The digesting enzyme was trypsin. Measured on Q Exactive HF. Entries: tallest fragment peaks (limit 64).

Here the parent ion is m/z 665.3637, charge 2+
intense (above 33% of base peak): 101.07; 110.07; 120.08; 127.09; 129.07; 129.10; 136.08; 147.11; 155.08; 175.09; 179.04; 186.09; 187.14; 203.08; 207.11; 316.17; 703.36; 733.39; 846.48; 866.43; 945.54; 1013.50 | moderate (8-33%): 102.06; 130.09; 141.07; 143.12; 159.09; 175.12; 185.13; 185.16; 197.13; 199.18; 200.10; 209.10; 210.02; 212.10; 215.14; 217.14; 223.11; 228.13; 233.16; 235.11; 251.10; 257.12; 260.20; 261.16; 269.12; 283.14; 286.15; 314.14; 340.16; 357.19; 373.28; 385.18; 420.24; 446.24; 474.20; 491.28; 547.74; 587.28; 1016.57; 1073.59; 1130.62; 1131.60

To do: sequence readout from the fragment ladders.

The 2+ precursor ion, m/z 665.3637, has neutral mass 1328.713 Da.

y ions read from the C-terminal end; the starting point is water plus a proton (19.018):
y1 147.11: +128.09 = K
y2 260.20: +113.09 = L/I
y3 373.28: +113.08 = L/I
y? 733.39: +360.11 = a gap that this step does not resolve
y? 846.48: +113.09 = L/I
y? 945.54: +99.06 = V
y? 1016.57: +71.03 = A
y? 1073.59: +57.02 = G
y? 1130.62: +57.03 = G
The whole peptide (MH+) lies 199.10 above the last y ion, matching a gap consistent with A + Q

For the b series, read from the N-terminus and start from a proton (1.007):
b? 129.07: +128.06 = a gap consistent with Q, or A + G
b? 200.10: +71.03 = A
b? 257.12: +57.02 = G
b? 314.14: +57.02 = G
b? 385.18: +71.04 = A

Putting the steps together: [128.06 Da]AGGAVL[360.11 Da]LLK. This is not a full sequence. Any L could be I.

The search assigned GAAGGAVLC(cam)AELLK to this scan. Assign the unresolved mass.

GA weighs 128.059, for the gap of 128.06.
C(cam)AE weighs 360.110, for the gap of 360.11.
Peptide mass: 1328.712 Da (calculated).

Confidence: 0.99
Marked peaks: {"y7": 846.48, "y1-H2O": 129.10, "b2": 129.07, "y1": 147.11, "y6": 733.39, "a2": 101.07, "y8": 945.54, "internal AGG": 186.09, "b4": 257.12, "y11": 1130.62, "y1-NH3": 130.09, "b3": 200.10, "b5": 314.14, "b6": 385.18, "y2": 260.20, "internal LC(cam)AE": 474.20, "y3": 373.28, "a6": 357.19, "y10": 1073.59, "y9": 1016.57, "Imm-E": 102.06, "internal GAV": 228.13}